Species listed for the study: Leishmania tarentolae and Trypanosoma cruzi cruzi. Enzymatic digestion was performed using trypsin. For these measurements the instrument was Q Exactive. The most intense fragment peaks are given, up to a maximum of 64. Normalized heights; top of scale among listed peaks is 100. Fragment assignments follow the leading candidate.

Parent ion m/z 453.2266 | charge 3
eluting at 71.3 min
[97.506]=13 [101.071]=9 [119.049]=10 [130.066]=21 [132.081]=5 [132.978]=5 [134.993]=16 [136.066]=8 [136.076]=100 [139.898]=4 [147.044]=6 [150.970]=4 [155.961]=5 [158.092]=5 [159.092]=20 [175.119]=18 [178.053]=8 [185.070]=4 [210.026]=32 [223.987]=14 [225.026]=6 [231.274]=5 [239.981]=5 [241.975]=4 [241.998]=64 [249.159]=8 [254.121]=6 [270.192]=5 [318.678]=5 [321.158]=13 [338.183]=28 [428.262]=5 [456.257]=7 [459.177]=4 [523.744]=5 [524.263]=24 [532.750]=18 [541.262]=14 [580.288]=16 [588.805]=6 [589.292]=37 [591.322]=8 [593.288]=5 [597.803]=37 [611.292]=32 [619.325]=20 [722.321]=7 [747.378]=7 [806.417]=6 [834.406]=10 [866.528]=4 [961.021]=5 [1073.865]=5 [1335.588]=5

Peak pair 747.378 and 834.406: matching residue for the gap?
The residue mass of serine (S) is 87.032, which matches the gap of 87.028.

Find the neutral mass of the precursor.
(m/z − 1.00728) × 3 = 1356.658 Da.

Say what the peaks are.
175.119 (y1), 338.183 (y2), 524.263 (y3), 611.292 (y4), 541.262 (y8^2+), 597.803 (y9^2+), 619.325 (b5), 747.378 (b6), 834.406 (b7), 158.092 (y1-NH3), 321.158 (y2-NH3), 254.121 (y3-NH3^2+), 593.288 (y4-H2O), 722.321 (y5-NH3), 532.750 (y8-NH3^2+), 588.805 (y9-H2O^2+), 589.292 (y9-NH3^2+), 249.159 (a2), 591.322 (a5), 806.417 (a7), 270.192 (internal-LR), 456.257 (internal-LRGE), 101.071 (immonium Q), 136.076 (immonium Y), 159.092 (immonium W)

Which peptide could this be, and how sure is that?
YLRGEQSWYR (prob. 99%)

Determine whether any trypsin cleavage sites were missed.
Yes; the enzyme missed 1, after R3.

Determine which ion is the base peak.
That peak, m/z 136.076, is immonium Y: the immonium ion of tyrosine.

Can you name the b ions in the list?
b5, b6 and b7.

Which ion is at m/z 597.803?
Assignment for m/z 597.803: y9^2+, i.e. the last 9 residues (LRGEQSWYR), charge 2+.